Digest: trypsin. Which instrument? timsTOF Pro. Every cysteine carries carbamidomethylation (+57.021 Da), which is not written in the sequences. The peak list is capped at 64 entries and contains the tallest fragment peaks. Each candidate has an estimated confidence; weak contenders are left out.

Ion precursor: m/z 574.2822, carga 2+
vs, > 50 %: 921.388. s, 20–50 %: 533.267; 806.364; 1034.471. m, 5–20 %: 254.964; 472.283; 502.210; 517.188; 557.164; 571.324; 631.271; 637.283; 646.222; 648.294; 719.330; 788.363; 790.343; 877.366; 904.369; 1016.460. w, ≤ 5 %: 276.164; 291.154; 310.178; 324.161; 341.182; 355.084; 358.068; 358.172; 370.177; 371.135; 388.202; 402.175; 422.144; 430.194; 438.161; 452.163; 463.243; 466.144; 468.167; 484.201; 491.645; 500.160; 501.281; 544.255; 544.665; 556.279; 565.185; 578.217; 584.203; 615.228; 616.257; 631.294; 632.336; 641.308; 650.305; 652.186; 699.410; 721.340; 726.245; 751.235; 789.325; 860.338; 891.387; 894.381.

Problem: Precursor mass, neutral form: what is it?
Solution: Result 1146.550 Da; calc: (m/z − 1.00728) × 2.

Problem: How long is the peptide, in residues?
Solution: Length: 10 residues.

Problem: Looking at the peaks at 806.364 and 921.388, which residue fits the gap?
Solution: That is a gap of 115.024, so it matches aspartate (D) (residue mass 115.027).

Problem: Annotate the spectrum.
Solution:
| m/z | ion |
|---|---|
| 276.164 | y2 +TR |
| 533.267 | y4 +QE |
| 648.294 | y5 +D |
| 719.330 | y6 +A |
| 806.364 | y7 +S |
| 921.388 | y8 +D |
| 1034.471 | y9 +L |
| 631.271 | y5-NH3 |
| 904.369 | y8-NH3 |
| 1016.460 | y9-H2O |

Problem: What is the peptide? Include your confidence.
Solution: ILDSADQETR
Est. probability: 99%

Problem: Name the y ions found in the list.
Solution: y2, y4, y5, y6, y7, y8 and y9.

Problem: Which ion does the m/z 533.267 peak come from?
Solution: m/z 533.267 is labelled y4, which refers to the last 4 residues (QETR), charge 1+.

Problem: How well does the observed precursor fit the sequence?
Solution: The error is -1.6 ppm, given a calculated m/z of 574.2831.

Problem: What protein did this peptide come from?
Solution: Serine peptidase inhibitor, Kunitz type, 2 (A0A8C2A5V6, Cyprinus carpio), residues 109 to 118 (other genes whose proteins hold it: 7).